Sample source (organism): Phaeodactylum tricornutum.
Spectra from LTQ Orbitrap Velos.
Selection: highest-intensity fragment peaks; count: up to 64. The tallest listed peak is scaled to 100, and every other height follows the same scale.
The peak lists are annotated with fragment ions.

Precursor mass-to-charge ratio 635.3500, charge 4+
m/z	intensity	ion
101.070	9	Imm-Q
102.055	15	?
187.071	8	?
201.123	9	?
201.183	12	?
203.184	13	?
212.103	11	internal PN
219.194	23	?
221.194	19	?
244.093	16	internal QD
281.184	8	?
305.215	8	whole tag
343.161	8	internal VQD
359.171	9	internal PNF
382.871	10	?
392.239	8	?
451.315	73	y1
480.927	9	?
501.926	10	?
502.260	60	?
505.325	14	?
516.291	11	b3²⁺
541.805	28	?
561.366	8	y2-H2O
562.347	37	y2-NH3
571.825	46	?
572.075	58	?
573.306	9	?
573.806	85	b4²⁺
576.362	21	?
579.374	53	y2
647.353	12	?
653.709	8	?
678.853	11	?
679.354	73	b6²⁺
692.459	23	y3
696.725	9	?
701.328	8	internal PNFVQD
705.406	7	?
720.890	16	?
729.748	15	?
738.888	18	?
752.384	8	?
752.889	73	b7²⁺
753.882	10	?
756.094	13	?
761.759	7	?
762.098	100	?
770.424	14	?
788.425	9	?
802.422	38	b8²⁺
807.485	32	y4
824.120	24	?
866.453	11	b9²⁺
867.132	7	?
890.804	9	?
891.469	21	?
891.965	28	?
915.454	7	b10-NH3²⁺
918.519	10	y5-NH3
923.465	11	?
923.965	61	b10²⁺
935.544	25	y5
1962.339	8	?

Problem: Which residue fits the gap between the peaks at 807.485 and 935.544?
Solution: A difference of 128.059 is observed; it matches glutamine (Q), residue mass 128.059.

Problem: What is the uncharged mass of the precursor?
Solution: The neutral mass is 2537.371 Da, from (m/z − 1.00728) × 4.

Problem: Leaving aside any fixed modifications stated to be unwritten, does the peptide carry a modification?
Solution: The answer is yes: an iTRAQ 8-plex tag on the N-terminus, oxidation on M1, oxidation on M2, an iTRAQ 8-plex tag on K3 and an iTRAQ 8-plex tag on K13.

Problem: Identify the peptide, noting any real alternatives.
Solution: {"[+304.2054]-M[+15.9949]M[+15.9949]K[+304.2054]DPNFVQDLQK[+304.2054]": 0.99}

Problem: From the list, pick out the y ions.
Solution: y1, y2, y3, y4 and y5.

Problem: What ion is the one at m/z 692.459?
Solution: mz=692.459; ion=y3; description=the last 3 residues (LQK), charge 1+

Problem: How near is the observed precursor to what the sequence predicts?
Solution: Theoretical m/z 635.3510; mass error -1.6 ppm.